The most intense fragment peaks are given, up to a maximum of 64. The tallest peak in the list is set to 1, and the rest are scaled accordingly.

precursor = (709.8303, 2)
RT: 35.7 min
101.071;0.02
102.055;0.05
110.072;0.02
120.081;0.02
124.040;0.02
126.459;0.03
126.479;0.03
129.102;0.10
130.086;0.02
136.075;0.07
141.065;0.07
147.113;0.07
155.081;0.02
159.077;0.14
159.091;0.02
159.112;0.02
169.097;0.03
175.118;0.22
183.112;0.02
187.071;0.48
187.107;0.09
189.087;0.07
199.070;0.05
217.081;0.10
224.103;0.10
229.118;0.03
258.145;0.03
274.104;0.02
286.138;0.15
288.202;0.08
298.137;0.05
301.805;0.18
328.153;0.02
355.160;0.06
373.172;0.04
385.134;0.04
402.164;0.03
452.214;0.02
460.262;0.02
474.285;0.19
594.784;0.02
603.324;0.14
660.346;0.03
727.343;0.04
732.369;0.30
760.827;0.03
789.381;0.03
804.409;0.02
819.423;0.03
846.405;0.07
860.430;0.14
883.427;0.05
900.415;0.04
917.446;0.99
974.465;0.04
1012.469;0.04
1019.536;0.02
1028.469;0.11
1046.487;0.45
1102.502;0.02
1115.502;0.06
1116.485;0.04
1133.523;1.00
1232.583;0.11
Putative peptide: GEVSEGQEEWIR (99%)
PTMs: none | Elemental formula: C60H91N17O23 | Calculated monoisotopic mass: 1417.6474 Da | Mass error: -0.9 ppm | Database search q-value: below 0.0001 | Organism: Sordaria macrospora | Neutral mass: 1417.646 Da | Stretches of unproven order: G1-E2
Identified fragments:
101.071;0.02 imm Q
102.055;0.05 imm E
110.072;0.02 unassigned
120.081;0.02 unassigned
124.040;0.02 unassigned
126.459;0.03 unassigned
126.479;0.03 unassigned
129.102;0.10 unassigned
130.086;0.02 unassigned
136.075;0.07 unassigned
141.065;0.07 unassigned
147.113;0.07 unassigned
155.081;0.02 unassigned
159.077;0.14 a2
159.091;0.02 imm W
159.112;0.02 internal VS-CO
169.097;0.03 internal VS-H2O
175.118;0.22 y1
183.112;0.02 unassigned
187.071;0.48 b2
187.107;0.09 internal VS
189.087;0.07 internal SE-CO
199.070;0.05 internal SE-H2O
217.081;0.10 internal SE
224.103;0.10 unassigned
229.118;0.03 internal EV
258.145;0.03 a3
274.104;0.02 internal SEG
286.138;0.15 b3
288.202;0.08 y2
298.137;0.05 unassigned
301.805;0.18 unassigned
328.153;0.02 unassigned
355.160;0.06 b4-H2O
373.172;0.04 b4
385.134;0.04 unassigned
402.164;0.03 internal SEGQ
452.214;0.02 unassigned
460.262;0.02 unassigned
474.285;0.19 y3
594.784;0.02 unassigned
603.324;0.14 y4
660.346;0.03 unassigned
727.343;0.04 unassigned
732.369;0.30 y5
760.827;0.03 unassigned
789.381;0.03 unassigned
804.409;0.02 unassigned
819.423;0.03 unassigned
846.405;0.07 unassigned
860.430;0.14 y6
883.427;0.05 unassigned
900.415;0.04 y7-NH3
917.446;0.99 y7
974.465;0.04 unassigned
1012.469;0.04 unassigned
1019.536;0.02 unassigned
1028.469;0.11 y8-H2O
1046.487;0.45 y8
1102.502;0.02 unassigned
1115.502;0.06 y9-H2O
1116.485;0.04 y9-NH3
1133.523;1.00 y9
1232.583;0.11 y10

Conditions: Organism: Sordaria macrospora. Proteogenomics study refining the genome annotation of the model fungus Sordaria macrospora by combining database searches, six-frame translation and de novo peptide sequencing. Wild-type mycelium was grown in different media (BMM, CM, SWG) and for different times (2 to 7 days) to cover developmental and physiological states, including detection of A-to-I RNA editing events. The sample was digested using trypsin.